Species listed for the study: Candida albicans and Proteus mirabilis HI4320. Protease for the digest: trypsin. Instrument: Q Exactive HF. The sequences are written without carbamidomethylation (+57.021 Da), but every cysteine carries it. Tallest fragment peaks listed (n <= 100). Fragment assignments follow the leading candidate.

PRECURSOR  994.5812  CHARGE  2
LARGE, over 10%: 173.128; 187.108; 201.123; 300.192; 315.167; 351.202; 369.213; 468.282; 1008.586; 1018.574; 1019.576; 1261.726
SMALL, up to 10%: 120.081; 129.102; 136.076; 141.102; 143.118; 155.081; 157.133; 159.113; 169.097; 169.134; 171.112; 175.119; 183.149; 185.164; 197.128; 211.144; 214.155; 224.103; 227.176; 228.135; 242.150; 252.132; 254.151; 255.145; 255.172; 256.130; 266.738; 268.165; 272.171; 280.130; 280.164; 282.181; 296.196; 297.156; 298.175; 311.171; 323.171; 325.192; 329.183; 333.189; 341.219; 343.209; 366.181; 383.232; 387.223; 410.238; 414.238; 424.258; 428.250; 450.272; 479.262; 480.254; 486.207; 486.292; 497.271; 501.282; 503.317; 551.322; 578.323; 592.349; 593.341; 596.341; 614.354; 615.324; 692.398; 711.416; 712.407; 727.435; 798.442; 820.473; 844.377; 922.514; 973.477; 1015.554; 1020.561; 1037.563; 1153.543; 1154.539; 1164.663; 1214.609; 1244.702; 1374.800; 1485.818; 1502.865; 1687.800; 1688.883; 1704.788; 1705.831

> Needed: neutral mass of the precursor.
The calculation (m/z − 1.00728) × 2 returns 1987.148 Da.

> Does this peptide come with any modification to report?
The answer is no.

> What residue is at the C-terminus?
Residue: arginine (R).

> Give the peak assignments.
m/z 141.102: internal AP-CO
m/z 155.081: internal PG
m/z 159.113: internal VS-CO
m/z 169.097: internal AP
m/z 169.134: internal VP-CO
m/z 173.128: a2
m/z 175.119: y1
m/z 183.149: internal IP-CO
m/z 187.108: internal VS
m/z 197.128: internal VP
m/z 201.123: b2
m/z 211.144: internal IP
m/z 214.155: internal QI-CO
m/z 228.135: internal VQ
m/z 242.150: internal QI
m/z 254.151: internal PGV
m/z 255.145: y2-NH3
m/z 268.165: internal IPG
m/z 272.171: y2
m/z 280.164: internal PLS-H2O
m/z 282.181: b3-H2O
m/z 297.156: internal SVQ-H2O
m/z 298.175: internal PLS
m/z 300.192: b3
m/z 315.167: internal SVQ
m/z 341.219: internal VQI
m/z 343.209: y3
m/z 351.202: internal PGVP
m/z 369.213: b4-H2O
m/z 387.223: b4
m/z 414.238: internal VSVQ
m/z 428.250: internal SVQI
m/z 468.282: b5-H2O
m/z 486.292: b5
m/z 501.282: y5
m/z 551.322: internal PGVPLS
m/z 596.341: b6-H2O
m/z 614.354: b6
m/z 711.416: y7
m/z 727.435: b7
m/z 798.442: y8
m/z 1008.586: y10
m/z 1164.663: y12
m/z 1244.702: y13-NH3
m/z 1261.726: y13
m/z 1374.800: b14
m/z 1502.865: y15

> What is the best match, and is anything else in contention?
SLVSVQIPGVPLSPLSAAPR [almost certain]

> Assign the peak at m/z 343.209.
At m/z 343.209 the ion is y3, which denotes the last 3 residues (APR), charge 1+.